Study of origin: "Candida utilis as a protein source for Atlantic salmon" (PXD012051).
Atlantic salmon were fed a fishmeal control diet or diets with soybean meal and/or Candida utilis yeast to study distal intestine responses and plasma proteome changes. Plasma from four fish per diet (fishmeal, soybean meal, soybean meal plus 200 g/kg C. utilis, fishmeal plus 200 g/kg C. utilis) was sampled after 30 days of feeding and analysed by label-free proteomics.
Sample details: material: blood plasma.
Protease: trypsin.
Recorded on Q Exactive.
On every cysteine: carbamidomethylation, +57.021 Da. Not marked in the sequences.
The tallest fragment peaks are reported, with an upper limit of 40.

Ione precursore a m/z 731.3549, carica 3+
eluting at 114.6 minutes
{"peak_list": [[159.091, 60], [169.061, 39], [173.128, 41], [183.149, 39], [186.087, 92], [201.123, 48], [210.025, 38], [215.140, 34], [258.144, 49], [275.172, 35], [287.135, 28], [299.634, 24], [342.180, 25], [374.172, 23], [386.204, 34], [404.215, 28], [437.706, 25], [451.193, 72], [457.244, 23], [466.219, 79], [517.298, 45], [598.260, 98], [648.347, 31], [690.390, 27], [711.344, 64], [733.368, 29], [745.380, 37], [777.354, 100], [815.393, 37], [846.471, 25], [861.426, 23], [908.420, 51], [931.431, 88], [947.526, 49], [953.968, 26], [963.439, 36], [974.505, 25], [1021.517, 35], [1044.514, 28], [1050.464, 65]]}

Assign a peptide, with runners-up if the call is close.
ANTPSAFHTMLIEMMLEQK
Posterior probability: 0.99

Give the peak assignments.
169.061  b(2)-NH3
186.087  b(2)
258.144  y(2)-NH3
275.172  y(2)
287.135  b(3)
374.172  internal-IEM
386.204  y(3)-H2O
404.215  y(3)
517.298  y(4)
861.426  y(14)²⁺
908.420  y(7)

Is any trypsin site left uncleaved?
No, none.

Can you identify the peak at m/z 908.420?
That peak, m/z 908.420, is y(7): the last 7 residues (EMMLEQK), charge 1+.

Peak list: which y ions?
y2, y3, y4, y7 and y14.